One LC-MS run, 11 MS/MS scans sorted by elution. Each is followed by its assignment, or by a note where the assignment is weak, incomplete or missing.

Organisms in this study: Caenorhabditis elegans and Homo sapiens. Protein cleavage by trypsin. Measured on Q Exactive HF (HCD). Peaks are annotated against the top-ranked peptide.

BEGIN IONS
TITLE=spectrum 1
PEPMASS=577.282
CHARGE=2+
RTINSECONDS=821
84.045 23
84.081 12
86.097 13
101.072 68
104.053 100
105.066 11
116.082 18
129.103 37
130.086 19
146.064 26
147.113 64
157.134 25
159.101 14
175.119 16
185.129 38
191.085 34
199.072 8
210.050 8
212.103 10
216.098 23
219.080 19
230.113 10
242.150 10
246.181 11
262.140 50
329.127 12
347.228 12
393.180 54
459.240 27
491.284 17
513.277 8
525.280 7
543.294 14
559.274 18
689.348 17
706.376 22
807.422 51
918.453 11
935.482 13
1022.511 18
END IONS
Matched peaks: 84.045 (immonium Q-NH3), 84.081 (immonium K-NH3), 101.072 (immonium Q), 104.053 (immonium M), 129.103 (y1-H2O), 130.086 (y1-NH3), 147.113 (y1), 191.085 (a2), 212.103 (internal QT-H2O), 216.098 (internal SQ), 219.080 (b2), 230.113 (internal QT), 246.181 (y2), 329.127 (b3-H2O), 347.228 (y3), 459.240 (y9-H2O++), 491.284 (y5), 689.348 (y7-NH3), 706.376 (y7), 807.422 (y8), 918.453 (y9-NH3), 935.482 (y9), 1022.511 (y10)
What it could be:
1. MSQTQSGSTVK - almost certain, 99%
Theoretical neutral mass: 1152.5445 Da; Share of listed intensity explained: 65%; Bonds covered: 8 of 10

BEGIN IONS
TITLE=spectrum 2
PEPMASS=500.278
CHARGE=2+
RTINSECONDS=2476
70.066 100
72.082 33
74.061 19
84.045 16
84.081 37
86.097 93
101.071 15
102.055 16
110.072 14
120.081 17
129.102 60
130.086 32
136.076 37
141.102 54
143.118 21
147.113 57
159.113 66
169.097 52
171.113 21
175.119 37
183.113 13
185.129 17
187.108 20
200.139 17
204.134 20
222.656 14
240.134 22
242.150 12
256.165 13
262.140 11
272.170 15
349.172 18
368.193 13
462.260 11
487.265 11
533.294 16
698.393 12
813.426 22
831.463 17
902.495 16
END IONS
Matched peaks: 70.066 (immonium P), 72.082 (immonium V), 84.045 (immonium Q-NH3), 84.081 (immonium K-NH3), 86.097 (immonium L/I), 101.071 (immonium Q), 129.102 (y1-H2O), 130.086 (y1-NH3), 141.102 (a2), 143.118 (internal VA-CO), 147.113 (y1), 169.097 (b2), 171.113 (internal VA), 185.129 (internal AL), 240.134 (b3), 262.140 (y2), 349.172 (y3), 368.193 (b4), 462.260 (y4), 533.294 (y5), 831.463 (y8), 902.495 (y9)
What it could be:
1. PAAQVALSDK - almost certain, 99%
Theoretical neutral mass: 998.5397 Da; Share of listed intensity explained: 66%; Bonds covered: 9 of 9

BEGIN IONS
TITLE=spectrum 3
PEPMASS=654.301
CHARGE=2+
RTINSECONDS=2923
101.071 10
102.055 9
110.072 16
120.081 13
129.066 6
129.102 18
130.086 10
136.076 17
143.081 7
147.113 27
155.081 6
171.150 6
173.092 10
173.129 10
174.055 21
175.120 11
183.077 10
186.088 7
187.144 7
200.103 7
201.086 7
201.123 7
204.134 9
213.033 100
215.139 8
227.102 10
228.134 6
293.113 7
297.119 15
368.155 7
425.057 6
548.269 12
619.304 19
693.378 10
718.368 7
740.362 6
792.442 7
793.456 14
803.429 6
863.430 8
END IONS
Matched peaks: 129.102 (y1-H2O), 130.086 (y1-NH3), 147.113 (y1), 204.134 (y2), 548.269 (y6), 619.304 (y7), 718.368 (y8)
What it could be:
1. AW(+31.99)DNAVAAGTDGK - less likely, 35%

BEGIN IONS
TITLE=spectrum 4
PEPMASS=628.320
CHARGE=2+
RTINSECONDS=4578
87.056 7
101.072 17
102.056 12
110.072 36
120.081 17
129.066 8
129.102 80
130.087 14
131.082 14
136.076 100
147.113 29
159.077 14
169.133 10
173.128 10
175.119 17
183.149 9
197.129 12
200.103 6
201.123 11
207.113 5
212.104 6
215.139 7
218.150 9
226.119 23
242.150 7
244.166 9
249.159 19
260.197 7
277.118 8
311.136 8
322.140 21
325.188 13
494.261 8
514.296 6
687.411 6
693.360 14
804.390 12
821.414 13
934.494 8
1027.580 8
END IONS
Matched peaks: 101.072 (immonium Q), 102.056 (immonium E), 120.081 (immonium F), 129.102 (y1-H2O), 130.087 (y1-NH3), 131.082 (a2), 136.076 (immonium Y), 147.113 (y1), 159.077 (b2), 200.103 (internal QA), 201.123 (y2-NH3), 218.150 (y2), 242.150 (internal IQ), 277.118 (internal FE), 322.140 (b3), 494.261 (y4), 693.360 (y6), 804.390 (y7-NH3), 821.414 (y7), 934.494 (y8)
What it could be:
1. SAYIQAQFEAK - almost certain, 99%
Theoretical neutral mass: 1254.6245 Da; Share of listed intensity explained: 65%; Bonds covered: 7 of 10

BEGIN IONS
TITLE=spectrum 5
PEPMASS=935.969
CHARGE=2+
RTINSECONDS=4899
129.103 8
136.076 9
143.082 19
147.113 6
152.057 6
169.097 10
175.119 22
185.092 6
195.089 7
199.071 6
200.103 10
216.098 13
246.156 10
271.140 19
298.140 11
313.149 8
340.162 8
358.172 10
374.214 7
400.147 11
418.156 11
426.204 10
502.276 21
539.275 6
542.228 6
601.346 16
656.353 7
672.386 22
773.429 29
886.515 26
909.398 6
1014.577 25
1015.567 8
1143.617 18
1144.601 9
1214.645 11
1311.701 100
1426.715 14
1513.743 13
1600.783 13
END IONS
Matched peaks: 143.082 (b2), 169.097 (internal PA), 175.119 (y1), 200.103 (internal AQ), 216.098 (internal QS), 246.156 (y2), 271.140 (b3), 298.140 (internal PAE), 340.162 (b4-H2O), 358.172 (b4), 374.214 (y3), 418.156 (internal QSSD), 502.276 (y4), 542.228 (b6-H2O), 601.346 (y5), 656.353 (y12++), 672.386 (y6), 773.429 (y7), 886.515 (y8), 1014.577 (y9), 1143.617 (y10), 1214.645 (y11), 1311.701 (y12), 1426.715 (y13), 1513.743 (y14), 1600.783 (y15)
What it could be:
1. AAQSSDPAEQLTAVQQAR - almost certain, 99%
Theoretical neutral mass: 1869.9181 Da; Share of listed intensity explained: 82%; Bonds covered: 16 of 17

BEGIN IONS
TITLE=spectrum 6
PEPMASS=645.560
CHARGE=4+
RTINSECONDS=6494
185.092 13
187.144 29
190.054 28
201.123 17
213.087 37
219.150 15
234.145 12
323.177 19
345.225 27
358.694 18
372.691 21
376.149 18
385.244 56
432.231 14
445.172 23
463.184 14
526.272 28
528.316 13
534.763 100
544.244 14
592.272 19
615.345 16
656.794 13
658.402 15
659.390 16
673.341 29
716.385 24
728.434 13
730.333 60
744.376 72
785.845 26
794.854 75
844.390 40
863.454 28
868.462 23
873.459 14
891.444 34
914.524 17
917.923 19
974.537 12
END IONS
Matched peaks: 345.225 (y3), 372.691 (b8++), 526.272 (b6), 534.763 (y9++), 592.272 (y10++), 656.794 (y11++), 673.341 (b7), 716.385 (a8), 730.333 (y12++), 744.376 (b8), 785.845 (y13-H2O++), 794.854 (y13++), 844.390 (y14++), 863.454 (a9), 891.444 (b9), 917.923 (y15++)
What it could be:
1. SGRGPAFAFVEFEDHRDAEDAVR at M+1 - highly likely, 90%
Theoretical neutral mass: 2577.1997 Da; Share of listed intensity explained: 57%; Bonds covered: 10 of 22

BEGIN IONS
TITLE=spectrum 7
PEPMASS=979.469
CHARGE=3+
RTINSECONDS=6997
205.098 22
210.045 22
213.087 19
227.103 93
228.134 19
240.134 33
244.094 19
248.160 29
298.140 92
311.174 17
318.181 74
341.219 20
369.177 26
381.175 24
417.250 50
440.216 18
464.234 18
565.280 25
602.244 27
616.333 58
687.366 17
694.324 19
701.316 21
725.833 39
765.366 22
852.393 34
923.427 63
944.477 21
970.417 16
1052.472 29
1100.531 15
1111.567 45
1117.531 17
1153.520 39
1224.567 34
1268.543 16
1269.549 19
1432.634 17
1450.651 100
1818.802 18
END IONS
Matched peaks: 205.098 (b2), 227.103 (internal PE), 240.134 (internal AAP), 244.094 (internal N(+0.98)GA), 248.160 (y2), 298.140 (internal APE), 318.181 (b3), 369.177 (internal EAAP), 417.250 (b4), 464.234 (y4), 565.280 (y5), 694.324 (y6), 725.833 (y14++), 765.366 (y7), 852.393 (y8), 923.427 (y9), 1052.472 (y10), 1100.531 (b12-NH3), 1153.520 (y11), 1224.567 (y12), 1432.634 (y14-H2O), 1450.651 (y14), 1818.802 (y18)
What it could be:
1. GFIVVN(+0.98)GASEAAPEAAPEATEASAETSETK at M+1 - highly likely, 85%
2. GFIVVNGASEAAPEAAPEATEASAETSETK at M+2 - less likely, 5%
Deamidation and a 13C precursor both add about 1 Da.
Theoretical neutral mass: 2934.3618 Da; Share of listed intensity explained: 70%; Bonds covered: 15 of 29

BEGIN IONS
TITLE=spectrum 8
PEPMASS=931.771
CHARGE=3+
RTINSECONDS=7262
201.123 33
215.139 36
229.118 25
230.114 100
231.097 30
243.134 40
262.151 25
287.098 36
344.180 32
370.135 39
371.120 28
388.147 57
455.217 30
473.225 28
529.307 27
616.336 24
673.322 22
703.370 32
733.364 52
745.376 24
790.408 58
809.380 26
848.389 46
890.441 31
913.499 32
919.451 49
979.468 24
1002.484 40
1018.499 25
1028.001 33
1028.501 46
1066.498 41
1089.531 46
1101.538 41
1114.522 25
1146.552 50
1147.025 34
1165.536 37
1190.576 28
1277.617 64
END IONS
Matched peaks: 262.151 (y2), 287.098 (b3), 370.135 (b4-H2O), 371.120 (b4-NH3), 388.147 (b4), 529.307 (y5), 616.336 (y6), 703.370 (y7), 790.408 (y8), 919.451 (y9), 1002.484 (y10-CH4SO), 1066.498 (y10), 1146.552 (y21++), 1165.536 (y11)
What it could be:
1. NGDTITTVEEHTETVVM(+15.99)ESSSGPISR at M+1 - highly likely, 90%
Theoretical neutral mass: 2791.2818 Da; Share of listed intensity explained: 36%; Bonds covered: 11 of 25

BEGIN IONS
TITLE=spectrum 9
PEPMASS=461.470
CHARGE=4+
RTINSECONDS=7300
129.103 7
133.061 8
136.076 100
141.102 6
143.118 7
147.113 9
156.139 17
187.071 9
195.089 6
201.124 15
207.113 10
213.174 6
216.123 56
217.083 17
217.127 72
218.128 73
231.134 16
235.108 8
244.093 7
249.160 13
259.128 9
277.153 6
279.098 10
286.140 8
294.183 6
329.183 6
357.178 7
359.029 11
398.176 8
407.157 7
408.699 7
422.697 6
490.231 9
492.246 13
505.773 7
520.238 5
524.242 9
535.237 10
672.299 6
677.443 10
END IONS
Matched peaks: 133.061 (y1), 136.076 (immonium Y), 187.071 (y2-NH3), 244.093 (internal ADG), 249.160 (a2), 277.153 (b2), 286.140 (internal DGI), 357.178 (internal ADGI), 398.176 (y4), 407.157 (internal YADG), 492.246 (a5), 520.238 (b5), 524.242 (y9++), 535.237 (y5), 672.299 (y6)
What it could be:
1. IYADGIYDLFHHGHAN - highly likely, 90%
Theoretical neutral mass: 1841.8485 Da; Share of listed intensity explained: 35%; Bonds covered: 7 of 15

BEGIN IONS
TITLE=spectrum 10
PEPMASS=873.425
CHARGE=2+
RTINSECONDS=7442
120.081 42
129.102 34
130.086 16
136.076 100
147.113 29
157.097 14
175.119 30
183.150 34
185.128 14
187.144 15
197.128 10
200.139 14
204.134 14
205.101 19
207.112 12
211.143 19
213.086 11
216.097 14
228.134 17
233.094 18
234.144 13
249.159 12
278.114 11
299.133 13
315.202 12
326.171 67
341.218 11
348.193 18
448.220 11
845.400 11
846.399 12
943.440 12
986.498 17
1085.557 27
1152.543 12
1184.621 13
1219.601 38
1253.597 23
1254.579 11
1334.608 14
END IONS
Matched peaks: 120.081 (immonium F), 129.102 (y1-H2O), 130.086 (y1-NH3), 147.113 (y1), 204.134 (y2), 299.133 (b3), 1219.601 (y11), 1334.608 (y12)
What it could be:
1. NSPIDPSQLDEFAQGK - more likely than not, 75%

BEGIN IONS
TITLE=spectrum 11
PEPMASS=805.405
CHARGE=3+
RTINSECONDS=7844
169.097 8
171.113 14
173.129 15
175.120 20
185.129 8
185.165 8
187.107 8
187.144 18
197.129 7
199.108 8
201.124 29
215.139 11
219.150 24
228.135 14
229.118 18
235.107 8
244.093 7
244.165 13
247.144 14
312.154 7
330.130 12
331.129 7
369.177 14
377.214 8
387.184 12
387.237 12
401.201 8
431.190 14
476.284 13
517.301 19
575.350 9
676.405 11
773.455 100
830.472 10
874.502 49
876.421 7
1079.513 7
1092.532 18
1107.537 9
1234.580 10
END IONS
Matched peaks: 171.113 (internal TP-CO), 173.129 (internal TV-CO), 175.120 (y1), 187.144 (internal IT-CO), 197.129 (internal IT-H2O), 199.108 (internal TP), 201.124 (internal TV), 215.139 (internal IT), 219.150 (a2), 228.135 (internal NI), 235.107 (internal FS), 244.093 (internal EN), 247.144 (b2), 331.129 (internal SEN), 377.214 (y3), 387.237 (y7++), 476.284 (y4), 575.350 (y5), 676.405 (y6), 773.455 (y7), 874.502 (y8)
What it could be:
1. VFSSSPFGEGTSENITPTVVTTR at M+1 - highly likely, 90%
Theoretical neutral mass: 2412.1809 Da; Share of listed intensity explained: 66%; Bonds covered: 8 of 22